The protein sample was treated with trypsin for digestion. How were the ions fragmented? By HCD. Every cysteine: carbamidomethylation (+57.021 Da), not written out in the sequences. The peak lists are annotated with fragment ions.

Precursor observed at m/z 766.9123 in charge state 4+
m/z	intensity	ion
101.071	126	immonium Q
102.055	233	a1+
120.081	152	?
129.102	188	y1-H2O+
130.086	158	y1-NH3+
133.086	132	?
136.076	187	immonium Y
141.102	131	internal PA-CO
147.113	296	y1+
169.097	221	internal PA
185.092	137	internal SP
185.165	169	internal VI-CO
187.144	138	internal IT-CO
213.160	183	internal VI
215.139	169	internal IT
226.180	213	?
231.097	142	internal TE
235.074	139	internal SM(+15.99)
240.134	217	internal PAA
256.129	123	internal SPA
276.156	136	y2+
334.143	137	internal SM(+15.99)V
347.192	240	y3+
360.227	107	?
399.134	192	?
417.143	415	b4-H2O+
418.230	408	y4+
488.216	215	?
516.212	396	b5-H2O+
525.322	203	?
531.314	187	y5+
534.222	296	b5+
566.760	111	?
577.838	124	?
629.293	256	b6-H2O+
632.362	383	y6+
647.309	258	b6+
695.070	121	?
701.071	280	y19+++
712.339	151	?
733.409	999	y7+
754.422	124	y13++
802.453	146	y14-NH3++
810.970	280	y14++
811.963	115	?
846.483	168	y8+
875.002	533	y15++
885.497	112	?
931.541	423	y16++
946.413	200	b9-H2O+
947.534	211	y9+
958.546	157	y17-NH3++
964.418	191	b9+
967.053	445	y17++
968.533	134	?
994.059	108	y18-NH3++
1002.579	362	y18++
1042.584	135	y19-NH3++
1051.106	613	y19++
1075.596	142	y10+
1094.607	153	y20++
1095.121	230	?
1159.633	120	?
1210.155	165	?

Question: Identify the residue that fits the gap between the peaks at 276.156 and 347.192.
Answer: Observed 71.036, residue mass 71.037, matched to alanine (A).

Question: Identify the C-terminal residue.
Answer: K (lysine).

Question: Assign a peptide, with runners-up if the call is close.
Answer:
  EASM(+15.99)VITESPAALQLRYLQTLTTIAAEK (near certain)

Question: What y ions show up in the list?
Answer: y1, y2, y3, y4, y5, y6, y7, y8, y9, y10, y13, y14, y15, y16, y17, y18, y19 and y20.

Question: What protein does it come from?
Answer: Stomatin (STOM, P27105), residues 236 to 263.

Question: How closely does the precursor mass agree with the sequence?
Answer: The mass error is +1.3 ppm, as the calculated m/z is 766.9113.

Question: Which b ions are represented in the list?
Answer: b5, b6 and b9.